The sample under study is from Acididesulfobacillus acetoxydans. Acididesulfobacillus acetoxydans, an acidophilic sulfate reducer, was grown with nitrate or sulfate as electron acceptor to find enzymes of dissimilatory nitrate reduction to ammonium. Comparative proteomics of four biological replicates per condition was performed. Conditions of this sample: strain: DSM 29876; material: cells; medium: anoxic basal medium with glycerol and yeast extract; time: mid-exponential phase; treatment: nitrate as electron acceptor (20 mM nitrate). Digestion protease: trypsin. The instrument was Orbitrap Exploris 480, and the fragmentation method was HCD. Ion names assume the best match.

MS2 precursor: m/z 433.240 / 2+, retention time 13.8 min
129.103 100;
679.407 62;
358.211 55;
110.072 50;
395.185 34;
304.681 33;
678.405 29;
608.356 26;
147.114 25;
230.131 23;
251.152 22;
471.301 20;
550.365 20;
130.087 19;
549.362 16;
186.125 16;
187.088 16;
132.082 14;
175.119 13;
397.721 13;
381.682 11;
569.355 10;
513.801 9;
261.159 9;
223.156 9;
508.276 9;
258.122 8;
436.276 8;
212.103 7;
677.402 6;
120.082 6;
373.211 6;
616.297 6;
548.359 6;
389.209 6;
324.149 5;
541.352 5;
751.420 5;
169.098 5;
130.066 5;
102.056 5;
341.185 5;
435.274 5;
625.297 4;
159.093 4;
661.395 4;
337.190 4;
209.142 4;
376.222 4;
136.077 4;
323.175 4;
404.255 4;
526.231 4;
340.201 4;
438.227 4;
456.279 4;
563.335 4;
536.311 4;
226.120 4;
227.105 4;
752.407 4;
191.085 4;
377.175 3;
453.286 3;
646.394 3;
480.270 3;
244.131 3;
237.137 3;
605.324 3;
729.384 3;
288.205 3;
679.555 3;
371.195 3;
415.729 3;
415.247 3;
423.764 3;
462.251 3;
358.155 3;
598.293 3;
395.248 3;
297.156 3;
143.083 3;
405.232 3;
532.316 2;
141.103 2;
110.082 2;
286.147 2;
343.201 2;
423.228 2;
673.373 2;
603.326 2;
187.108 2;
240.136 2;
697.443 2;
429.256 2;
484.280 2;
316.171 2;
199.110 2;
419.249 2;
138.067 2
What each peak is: 110.072 -> H immonium; 129.103 -> y1-H2O; 130.087 -> y1-NH3; 147.114 -> y1; 159.093 -> W immonium; 230.131 -> a2; 244.131 -> y2-NH3; 258.122 -> b2; 261.159 -> y2; 304.681 -> y5(2+); 340.201 -> y3-H2O; 341.185 -> y3-NH3; 358.211 -> y3; 377.175 -> b3-H2O; 389.209 -> y6-NH3(2+); 395.185 -> b3; 397.721 -> y6(2+); 453.286 -> y4-H2O; 462.251 -> internal-HLPN; 471.301 -> y4; 508.276 -> b4; 605.324 -> b5; 608.356 -> y5
Top hit: AWHLPNK - almost certain, 99%
Chemical formula: C41H60N12O9; Bonds covered: 6 of 6; From protein: Uncharacterized protein (DEACI_0346, A0A8S0X0A2); Observed mass: 864.465 Da; Residues the ladder does not order: none
Looks chimeric with: HVDSSVHLFEK (3+, m/z 433.22): 237.137 -> b2; 423.228 -> y3; 526.231 -> b5; 536.311 -> y4; 625.297 -> b6; 673.373 -> y5